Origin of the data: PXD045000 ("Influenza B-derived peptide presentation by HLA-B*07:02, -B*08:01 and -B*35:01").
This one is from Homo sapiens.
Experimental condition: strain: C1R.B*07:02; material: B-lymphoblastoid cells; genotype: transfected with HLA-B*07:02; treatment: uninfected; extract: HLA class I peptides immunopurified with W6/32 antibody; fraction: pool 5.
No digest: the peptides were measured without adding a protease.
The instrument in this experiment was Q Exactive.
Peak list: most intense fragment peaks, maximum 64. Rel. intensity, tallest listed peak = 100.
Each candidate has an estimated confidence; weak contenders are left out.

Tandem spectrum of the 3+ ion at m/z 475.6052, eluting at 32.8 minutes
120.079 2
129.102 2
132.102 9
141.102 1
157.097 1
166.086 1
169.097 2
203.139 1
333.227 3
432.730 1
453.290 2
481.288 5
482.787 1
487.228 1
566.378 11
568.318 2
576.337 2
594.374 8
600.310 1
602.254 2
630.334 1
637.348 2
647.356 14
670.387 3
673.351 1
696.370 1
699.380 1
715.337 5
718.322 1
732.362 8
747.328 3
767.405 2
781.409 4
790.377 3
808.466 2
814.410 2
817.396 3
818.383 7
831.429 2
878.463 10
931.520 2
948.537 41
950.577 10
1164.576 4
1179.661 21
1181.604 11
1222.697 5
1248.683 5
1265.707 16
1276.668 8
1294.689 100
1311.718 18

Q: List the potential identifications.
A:
  LPRNIVDRTNNL | 99%

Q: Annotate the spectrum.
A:
- 132.10: y1
- 453.29: a4
- 481.29: b4
- 482.79: b8^2
- 487.23: DRTN internal
- 566.38: a5
- 594.37: b5
- 600.31: y5-NH3
- 647.36: b11^2
- 715.34: y6-NH3
- 732.36: y6
- 808.47: b7
- 814.41: y7-NH3
- 831.43: y7
- 1179.66: b10
- 1276.67: b11-NH3
- 1294.69: y11-NH3
- 1311.72: y11

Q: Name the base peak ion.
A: The identity of the m/z 1294.689 peak is y11-NH3: the last 11 residues (PRNIVDRTNNL), charge 1+ after loss of ammonia.

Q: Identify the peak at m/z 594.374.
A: m/z: 594.374 | Ion: b5 | Description: the first 5 residues (LPRNI), charge 1+

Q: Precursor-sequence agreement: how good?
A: The theoretical m/z is 475.6038, which gives an error of +3.0 ppm.